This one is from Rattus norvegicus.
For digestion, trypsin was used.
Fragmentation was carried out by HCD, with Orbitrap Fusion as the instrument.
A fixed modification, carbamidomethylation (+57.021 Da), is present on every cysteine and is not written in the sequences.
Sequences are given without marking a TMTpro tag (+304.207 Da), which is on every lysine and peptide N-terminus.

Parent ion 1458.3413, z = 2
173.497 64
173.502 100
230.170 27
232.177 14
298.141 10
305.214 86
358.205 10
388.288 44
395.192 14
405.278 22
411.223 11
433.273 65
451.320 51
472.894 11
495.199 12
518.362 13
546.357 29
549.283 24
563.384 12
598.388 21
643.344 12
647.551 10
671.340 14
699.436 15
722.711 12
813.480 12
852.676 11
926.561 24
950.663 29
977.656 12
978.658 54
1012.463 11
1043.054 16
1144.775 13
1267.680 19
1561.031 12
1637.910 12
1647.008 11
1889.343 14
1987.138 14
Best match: QLKPPAELYPEDINTFK
How sure: confident
Mods: only the fixed ones; Precursor error: +1.9 ppm; Matched intensity: 50%; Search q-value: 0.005; Taxon: Rattus norvegicus; Precursor neutral mass: 2914.668 Da; Residues whose order the peaks leave open: P4-Y9, P10-D12
Assignments: 298.141 = int PAE | 305.214 = intact tag | 395.192 = int PPAE | 405.278 = a1 | 411.223 = int PAEL | 433.273 = b1 | 451.320 = y1 | 518.362 = a2 | 546.357 = b2 | 598.388 = y2 | 671.340 = int PPAELY | 699.436 = y3 | 813.480 = y4 | 926.561 = y5 | 950.663 = a3 | 978.658 = b3 | 1267.680 = y8